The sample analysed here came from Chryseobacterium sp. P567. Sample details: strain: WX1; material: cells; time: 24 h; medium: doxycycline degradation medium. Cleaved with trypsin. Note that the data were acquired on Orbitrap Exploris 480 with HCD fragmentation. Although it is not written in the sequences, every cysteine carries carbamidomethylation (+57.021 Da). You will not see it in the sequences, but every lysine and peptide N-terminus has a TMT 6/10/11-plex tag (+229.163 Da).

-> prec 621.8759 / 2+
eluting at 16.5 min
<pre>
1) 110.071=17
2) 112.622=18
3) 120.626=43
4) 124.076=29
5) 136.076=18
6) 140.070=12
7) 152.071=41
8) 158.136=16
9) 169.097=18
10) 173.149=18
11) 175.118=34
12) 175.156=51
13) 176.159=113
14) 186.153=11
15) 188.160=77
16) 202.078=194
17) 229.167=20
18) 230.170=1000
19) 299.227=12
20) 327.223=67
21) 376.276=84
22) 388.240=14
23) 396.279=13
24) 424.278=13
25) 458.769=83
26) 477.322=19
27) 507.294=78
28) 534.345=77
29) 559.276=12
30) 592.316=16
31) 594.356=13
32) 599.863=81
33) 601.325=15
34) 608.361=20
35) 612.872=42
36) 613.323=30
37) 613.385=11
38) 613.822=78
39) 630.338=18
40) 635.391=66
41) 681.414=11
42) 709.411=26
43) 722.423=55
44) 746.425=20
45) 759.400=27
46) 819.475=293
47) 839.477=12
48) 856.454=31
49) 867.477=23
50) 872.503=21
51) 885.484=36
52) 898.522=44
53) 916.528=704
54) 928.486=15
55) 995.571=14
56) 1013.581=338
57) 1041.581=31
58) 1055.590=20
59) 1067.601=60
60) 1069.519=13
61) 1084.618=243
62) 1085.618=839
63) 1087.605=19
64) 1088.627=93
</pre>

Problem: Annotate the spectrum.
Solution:
y1+ 376.276
y2+ 477.322
y3+ 534.345
y4+ 635.391
y5+ 722.423
y6+ 819.475
y7+ 916.528
y7++ 458.769
b1+ 327.223
b2+ 424.278
b4+ 608.361
b5+ 709.411
b7+ 867.477
y7-H2O+ 898.522
a1+ 299.227
a2+ 396.279
a5+ 681.414
a7+ 839.477
p-H2O++ 612.872
tag ion 230.170

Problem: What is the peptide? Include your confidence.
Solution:
#1 PPPSTGTK	99%